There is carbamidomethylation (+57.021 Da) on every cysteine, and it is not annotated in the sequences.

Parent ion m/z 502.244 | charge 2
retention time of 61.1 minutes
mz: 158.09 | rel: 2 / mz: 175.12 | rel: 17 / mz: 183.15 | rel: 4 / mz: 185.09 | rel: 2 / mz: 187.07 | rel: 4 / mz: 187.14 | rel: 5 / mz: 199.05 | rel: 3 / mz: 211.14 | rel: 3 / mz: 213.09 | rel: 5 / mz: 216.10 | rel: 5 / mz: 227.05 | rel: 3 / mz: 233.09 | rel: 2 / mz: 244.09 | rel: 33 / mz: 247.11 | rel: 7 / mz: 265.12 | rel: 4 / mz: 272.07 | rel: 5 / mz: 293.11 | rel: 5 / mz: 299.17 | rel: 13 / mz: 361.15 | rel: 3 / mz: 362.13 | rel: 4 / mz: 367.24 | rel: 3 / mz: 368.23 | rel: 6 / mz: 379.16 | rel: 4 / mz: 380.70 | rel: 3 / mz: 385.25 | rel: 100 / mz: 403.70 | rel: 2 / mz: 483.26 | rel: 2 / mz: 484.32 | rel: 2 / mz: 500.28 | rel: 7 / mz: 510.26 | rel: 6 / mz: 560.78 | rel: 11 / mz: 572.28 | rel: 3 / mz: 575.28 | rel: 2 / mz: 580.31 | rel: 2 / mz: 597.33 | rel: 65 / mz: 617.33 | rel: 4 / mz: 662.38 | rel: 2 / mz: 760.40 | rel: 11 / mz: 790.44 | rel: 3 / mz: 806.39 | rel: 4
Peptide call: GGEYPDPIR
P(correct): 0.99
Mods: none
Formula: C44H66N12O15
Monoisotopic mass: 1002.4771 Da
Matched intensity: 80%
Bonds covered: 5 of 8
Species: Ruegeria pomeroyi
Matched peaks: y(1) at 175.12, y(3) at 385.25, y(4) at 500.28, y(5) at 597.33, y(5)²⁺ at 299.17, y(6) at 760.40, y(6)²⁺ at 380.70, b(3) at 244.09, y(1)-NH3 at 158.09, y(3)-H2O at 367.24, y(3)-NH3 at 368.23, y(4)-NH3 at 483.26, y(5)-NH3 at 580.31, a(3) at 216.10, internal PI-CO at 183.15, internal PD-CO at 185.09, internal GE at 187.07, internal PI at 211.14, internal PD at 213.09, internal EY-CO at 265.12, internal EY at 293.11

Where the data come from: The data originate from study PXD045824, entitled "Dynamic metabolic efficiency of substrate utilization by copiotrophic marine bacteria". Organisms in this study: Alteromonas macleodii and Ruegeria pomeroyi DSS-3. Recorded for this sample: strain: DSS-3; material: cells; medium: acetate. Enzyme used for proteolysis: trypsin. The instrument used was Orbitrap Fusion.